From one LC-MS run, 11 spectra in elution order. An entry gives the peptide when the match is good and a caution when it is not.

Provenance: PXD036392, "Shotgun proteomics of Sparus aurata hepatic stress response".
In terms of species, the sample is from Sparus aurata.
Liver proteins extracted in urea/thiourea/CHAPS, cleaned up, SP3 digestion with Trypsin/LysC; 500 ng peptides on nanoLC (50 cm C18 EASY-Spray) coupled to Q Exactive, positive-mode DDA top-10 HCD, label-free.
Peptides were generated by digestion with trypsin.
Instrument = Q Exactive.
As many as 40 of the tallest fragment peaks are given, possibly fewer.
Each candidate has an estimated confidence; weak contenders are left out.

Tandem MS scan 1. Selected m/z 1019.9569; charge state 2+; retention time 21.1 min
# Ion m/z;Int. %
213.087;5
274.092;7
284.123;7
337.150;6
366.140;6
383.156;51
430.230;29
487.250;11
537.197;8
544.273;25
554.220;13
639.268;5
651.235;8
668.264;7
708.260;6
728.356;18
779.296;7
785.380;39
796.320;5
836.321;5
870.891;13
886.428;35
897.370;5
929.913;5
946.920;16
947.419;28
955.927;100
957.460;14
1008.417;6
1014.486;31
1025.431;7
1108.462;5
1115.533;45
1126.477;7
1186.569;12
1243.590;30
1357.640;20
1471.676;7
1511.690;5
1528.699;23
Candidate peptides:
1. GAP[Oxidation]GPDGNNGATGATGPSGGPGEK [75%]
Observed mass: 2037.899 Da
Peak identities: int. PD 213.087, int. PGE 284.123, int. P[Oxidation]GPD 383.156, y4 430.230, y5 487.250, y6 544.273, int. P[Oxidation]GPDGN 554.220, y8 728.356, b9-NH3 779.296, y9 785.380, b9 796.320, b10-NH3 836.321, y20++ 870.891, y10 886.428, y22-H2O++ 946.920, y22-NH3++ 947.419, y22++ 955.927, y11 957.460, y12 1014.486, b12 1025.431, y13 1115.533, y14 1186.569, y15 1243.590, y16 1357.640, y17 1471.676, y18 1528.699

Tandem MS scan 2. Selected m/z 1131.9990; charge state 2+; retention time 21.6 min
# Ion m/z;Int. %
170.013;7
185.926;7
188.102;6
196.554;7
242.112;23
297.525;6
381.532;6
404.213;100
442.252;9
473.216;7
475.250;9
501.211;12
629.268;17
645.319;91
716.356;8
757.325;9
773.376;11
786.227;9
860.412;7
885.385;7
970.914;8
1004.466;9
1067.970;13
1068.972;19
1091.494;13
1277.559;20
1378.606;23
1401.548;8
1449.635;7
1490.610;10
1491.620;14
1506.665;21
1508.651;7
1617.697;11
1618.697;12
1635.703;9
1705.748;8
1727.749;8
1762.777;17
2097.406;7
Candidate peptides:
1. GAP[Oxidation]GAMGAQGATGESGSSGAP[Oxidation]GAP[Oxidation]GSK [70%]
Observed mass: 2261.983 Da
Peak identities: b3 242.112, y4 404.213, a6 473.216, y5 475.250, b6 501.211, b8 629.268, y7 645.319, y8 716.356, b9 757.325, y9 773.376, y10 860.412, b11 885.385, y12 1004.466, y25++ 1067.970, y13 1091.494, y15 1277.559, y16 1378.606, y17 1449.635, b18 1490.610, b18 M+1 1491.620, y18 1506.665, y19-NH3 1617.697, y19-NH3 M+1 1618.697, y20 1705.748, y21 1762.777

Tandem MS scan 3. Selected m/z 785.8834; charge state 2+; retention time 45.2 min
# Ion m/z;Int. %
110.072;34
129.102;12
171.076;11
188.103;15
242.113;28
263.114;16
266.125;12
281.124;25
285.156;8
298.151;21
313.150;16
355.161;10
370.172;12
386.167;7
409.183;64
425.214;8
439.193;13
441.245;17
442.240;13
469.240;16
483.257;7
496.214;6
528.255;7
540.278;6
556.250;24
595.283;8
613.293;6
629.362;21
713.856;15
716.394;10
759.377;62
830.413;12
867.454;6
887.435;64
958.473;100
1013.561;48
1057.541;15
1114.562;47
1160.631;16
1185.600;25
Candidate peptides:
1. GSP[Oxidation]GAAGVAGAP[Oxidation]GFP[Oxidation]GPR [55%]
Observed mass: 1569.752 Da
Peak identities: int. P[Oxidation]G 171.076, int. P[Oxidation]GA 242.113, int. GVAG 285.156, int. P[Oxidation]GAA 313.150, int. P[Oxidation]GAAG 370.172, b5 386.167, y4-NH3 425.214, b6-H2O 439.193, y4 442.240, int. P[Oxidation]GAAGV 469.240, b7-H2O 496.214, b8-H2O 595.283, b8 613.293, y16++ 713.856, y7 759.377, y8 830.413, y9 887.435, y10 958.473, y11 1057.541, y12 1114.562, y13 1185.600

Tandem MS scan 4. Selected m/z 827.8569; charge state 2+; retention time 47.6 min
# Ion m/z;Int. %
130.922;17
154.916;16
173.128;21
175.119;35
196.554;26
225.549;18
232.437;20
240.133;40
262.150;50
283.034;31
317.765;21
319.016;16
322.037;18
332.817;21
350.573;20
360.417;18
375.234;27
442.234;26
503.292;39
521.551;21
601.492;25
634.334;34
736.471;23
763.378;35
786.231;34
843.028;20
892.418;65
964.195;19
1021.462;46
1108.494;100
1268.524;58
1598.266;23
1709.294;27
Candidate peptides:
1. LSGEC[Carbamidomethyl]SEEEMQLSR [75%]
Observed mass: 1653.699 Da
Peak identities: a2 173.128, y1 175.119, b3-H2O 240.133, y2 262.150, y3 375.234, y4 503.292, y5 634.334, y6 763.378, y7 892.418, y8 1021.462, y9 1108.494, y10 1268.524

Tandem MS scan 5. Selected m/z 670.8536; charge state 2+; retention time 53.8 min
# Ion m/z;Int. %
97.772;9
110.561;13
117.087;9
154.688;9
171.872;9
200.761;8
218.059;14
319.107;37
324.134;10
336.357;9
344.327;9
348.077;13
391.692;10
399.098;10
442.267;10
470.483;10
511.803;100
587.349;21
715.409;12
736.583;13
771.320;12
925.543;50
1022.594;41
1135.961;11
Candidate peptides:
1. C[Carbamidomethyl]GTPPIQPLTTR [90%]
Intensity explained: 61%
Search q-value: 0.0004
Source protein: Elastase 3 like (ela3l, A0A671XXK1)
Observed mass: 1339.693 Da
Peak identities: b2 218.059, b3 319.107, y9++ 511.803, y5 587.349, y6 715.409, y8 925.543, y9 1022.594

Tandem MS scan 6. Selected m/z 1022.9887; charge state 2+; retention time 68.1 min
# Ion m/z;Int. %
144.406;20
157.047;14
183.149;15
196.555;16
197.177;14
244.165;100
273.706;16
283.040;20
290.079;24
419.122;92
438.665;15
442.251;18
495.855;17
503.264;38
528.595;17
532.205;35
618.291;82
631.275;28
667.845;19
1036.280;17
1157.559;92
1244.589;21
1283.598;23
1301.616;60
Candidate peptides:
1. IVC[Carbamidomethyl]EELGSPANSAVN[Deamidated]C[Carbamidomethyl]VPK [90%]
Intensity explained: 73%
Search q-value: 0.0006
Observed mass: 2043.963 Da
Peak identities: y2 244.165, int. C[Carbamidomethyl]E 290.079, int. C[Carbamidomethyl]EE 419.122, y4 503.264, int. C[Carbamidomethyl]EEL 532.205, y5 618.291, b5 631.275, y11 1157.559, y12 1244.589, y13-H2O 1283.598, y13 1301.616

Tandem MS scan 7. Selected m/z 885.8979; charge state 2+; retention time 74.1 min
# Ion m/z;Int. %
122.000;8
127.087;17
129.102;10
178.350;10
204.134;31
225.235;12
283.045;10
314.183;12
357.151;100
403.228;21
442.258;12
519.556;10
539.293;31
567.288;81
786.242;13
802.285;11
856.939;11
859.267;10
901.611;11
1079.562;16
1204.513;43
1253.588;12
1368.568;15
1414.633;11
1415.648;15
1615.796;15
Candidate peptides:
1. [Formyl]-RGDPIPEGWGC[Carbamidomethyl]DAQGK [40%]
Observed mass: 1769.781 Da
Peak identities: y1-H2O 129.102, y2 204.134, y3-H2O 314.183, b3 357.151, y4 403.228, a5 539.293, b5 567.288, y11 1204.513, b12 1368.568, y13 1414.633, y13 M+1 1415.648

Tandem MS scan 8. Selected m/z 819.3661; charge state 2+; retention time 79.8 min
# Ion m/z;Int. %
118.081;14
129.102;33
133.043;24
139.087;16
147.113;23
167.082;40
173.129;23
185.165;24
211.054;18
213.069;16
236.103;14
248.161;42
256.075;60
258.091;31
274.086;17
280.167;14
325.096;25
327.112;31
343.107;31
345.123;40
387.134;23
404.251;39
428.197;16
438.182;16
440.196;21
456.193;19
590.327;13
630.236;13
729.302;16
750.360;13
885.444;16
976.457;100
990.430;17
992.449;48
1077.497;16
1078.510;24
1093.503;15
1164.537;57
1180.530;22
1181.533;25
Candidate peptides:
1. C[Carbamidomethyl]PSLSTP[Oxidation]EC[Carbamidomethyl]WGVTK [30%]
2. C[Carbamidomethyl]P[Oxidation]SLSTPEC[Carbamidomethyl]WGVTK [10%]
Observed mass: 1636.718 Da
Peak identities, assuming the first: y1-H2O 129.102, a1 133.043, y1 147.113, y2 248.161, b2 258.091, b3-H2O 327.112, b3 345.123, y4 404.251, b4-H2O 440.196, y5 590.327, y6 750.360, y8 992.449, y9 1093.503, y10 1180.530, y10 M+1 1181.533

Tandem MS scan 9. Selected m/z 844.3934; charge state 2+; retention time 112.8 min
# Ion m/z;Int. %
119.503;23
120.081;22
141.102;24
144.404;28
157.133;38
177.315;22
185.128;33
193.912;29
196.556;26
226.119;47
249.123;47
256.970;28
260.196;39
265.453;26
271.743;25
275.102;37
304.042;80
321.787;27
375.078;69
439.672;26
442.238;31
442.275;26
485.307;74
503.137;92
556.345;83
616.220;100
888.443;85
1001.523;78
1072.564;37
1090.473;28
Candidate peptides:
1. C[Pyro-carbamidomethyl]C[Carbamidomethyl]AQLALGNDNEVLK [90%]
Intensity explained: 49%
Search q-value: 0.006
Source protein: Aspartate aminotransferase (GOT2, A0A671UCE4)
Observed mass: 1686.772 Da
Peak identities: int. LA-CO 157.133, int. LA 185.128, y2 260.196, b2 304.042, b3 375.078, b4 503.137, b5 616.220, y8 888.443, y9 1001.523, y10 1072.564

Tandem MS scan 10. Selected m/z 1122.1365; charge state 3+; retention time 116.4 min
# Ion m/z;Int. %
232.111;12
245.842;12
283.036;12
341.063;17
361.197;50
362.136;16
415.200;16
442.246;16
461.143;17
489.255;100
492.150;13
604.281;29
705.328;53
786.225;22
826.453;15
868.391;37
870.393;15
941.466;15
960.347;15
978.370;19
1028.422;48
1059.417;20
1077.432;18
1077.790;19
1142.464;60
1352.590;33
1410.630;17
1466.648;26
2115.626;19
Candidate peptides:
1. ETMVC[Carbamidomethyl]AGGDGVISGC[Carbamidomethyl]QGDSGGP[Oxidation]LNC[Carbamidomethyl]YTDGAWR as its M+1 isotope [90%]
Intensity explained: 63%
Observed mass: 3363.388 Da (M+1 peak)
Peak identities: y2 361.197, b3 362.136, int. C[Carbamidomethyl]QGD 461.143, y4 489.255, y5 604.281, y6 705.328, y7 868.391, b10-H2O 960.347, b10 978.370, y8 1028.422, b11-H2O 1059.417, b11 1077.432, y9 1142.464

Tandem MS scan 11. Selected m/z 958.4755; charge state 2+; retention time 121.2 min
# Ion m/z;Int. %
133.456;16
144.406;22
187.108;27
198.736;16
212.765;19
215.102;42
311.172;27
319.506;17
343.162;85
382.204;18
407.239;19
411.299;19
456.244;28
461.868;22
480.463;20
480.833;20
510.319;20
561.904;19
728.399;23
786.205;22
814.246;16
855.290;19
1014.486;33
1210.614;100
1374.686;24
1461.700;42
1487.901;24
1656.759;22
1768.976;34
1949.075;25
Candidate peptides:
1. DVQLSYPVNGDGYFLTK [90%]
Intensity explained: 44%
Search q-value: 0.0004
Observed mass: 1914.936 Da
Peak identities: a2 187.108, b2 215.102, int. PVN 311.172, b3 343.162, b4 456.244, y6 728.399, y9 1014.486, y11 1210.614